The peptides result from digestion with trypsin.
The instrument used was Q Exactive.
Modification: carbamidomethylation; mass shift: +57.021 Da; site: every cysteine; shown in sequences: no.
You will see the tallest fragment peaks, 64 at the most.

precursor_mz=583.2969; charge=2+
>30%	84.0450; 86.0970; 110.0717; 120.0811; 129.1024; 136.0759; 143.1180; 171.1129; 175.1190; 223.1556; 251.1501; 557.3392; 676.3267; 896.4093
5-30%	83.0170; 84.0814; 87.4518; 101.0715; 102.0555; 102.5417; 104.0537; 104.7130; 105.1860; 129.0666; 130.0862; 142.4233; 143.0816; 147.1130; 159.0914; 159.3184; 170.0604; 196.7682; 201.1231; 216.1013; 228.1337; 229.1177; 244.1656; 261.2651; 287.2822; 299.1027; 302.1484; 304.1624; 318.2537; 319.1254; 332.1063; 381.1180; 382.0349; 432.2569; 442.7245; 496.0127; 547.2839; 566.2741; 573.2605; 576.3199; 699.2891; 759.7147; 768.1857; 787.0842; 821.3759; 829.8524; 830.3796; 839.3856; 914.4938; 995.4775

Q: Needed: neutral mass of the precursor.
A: The value is 1164.579 Da, the product of (m/z − 1.00728) and 2.

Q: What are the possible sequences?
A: AVVGYEDGTVR
Chance of being right: 0.99

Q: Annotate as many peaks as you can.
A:
imm. E-H2O	84.0450
imm. E	102.0555
imm. Y	136.0759
a(2)+	143.1180
b(2)+	171.1129
y(1)+	175.1190
y(4)+	432.2569
y(5)+	547.2839
y(6)+	676.3267
y(7)-H2O+	821.3759
y(7)+	839.3856
y(8)+	896.4093
y(9)+	995.4775

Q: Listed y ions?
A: y1, y4, y5, y6, y7, y8 and y9.

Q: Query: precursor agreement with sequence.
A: Error +1.5 ppm vs. calculated m/z 583.2960.

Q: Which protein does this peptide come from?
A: Angio-associated migratory cell protein (A0A8C4FDR9), residues 216 to 226.